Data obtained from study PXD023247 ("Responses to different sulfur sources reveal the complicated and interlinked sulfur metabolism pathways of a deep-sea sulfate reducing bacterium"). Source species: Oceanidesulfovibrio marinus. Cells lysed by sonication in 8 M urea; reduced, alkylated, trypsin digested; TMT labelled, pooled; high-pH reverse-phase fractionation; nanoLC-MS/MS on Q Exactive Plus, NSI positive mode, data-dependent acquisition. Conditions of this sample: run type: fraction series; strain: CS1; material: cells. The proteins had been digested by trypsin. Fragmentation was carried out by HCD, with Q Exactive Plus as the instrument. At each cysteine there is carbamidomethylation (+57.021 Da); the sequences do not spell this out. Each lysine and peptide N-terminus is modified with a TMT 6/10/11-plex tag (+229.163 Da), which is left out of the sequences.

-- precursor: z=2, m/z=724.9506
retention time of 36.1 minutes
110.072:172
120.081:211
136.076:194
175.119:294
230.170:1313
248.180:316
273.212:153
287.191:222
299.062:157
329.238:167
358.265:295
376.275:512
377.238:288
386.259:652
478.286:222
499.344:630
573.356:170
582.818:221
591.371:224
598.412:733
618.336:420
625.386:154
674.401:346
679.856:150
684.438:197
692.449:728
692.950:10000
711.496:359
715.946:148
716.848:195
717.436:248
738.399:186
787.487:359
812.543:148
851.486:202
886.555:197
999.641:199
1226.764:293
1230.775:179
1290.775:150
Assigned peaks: prec-CH4SO^2+ = 692.950, intact tag = 230.170, b4 = 598.412, b2 = 386.259, b3 = 499.344, y1 = 376.275, y5-CH4SO = 787.487, b5 = 711.496, y4-CH4SO = 674.401, a2 = 358.265, b1 = 287.191, y5 = 851.486, y7-CH4SO = 999.641, y6-CH4SO = 886.555, y4 = 738.399, y3-CH4SO = 573.356, prec-H2O^2+ = 715.946, b6 = 812.543
Likeliest peptide: GVLVITNM[Oxidation]K
ID confidence: very strong
Next best: none found
Theoretical neutral mass: 1447.8838 Da | Mass error: +2.0 ppm | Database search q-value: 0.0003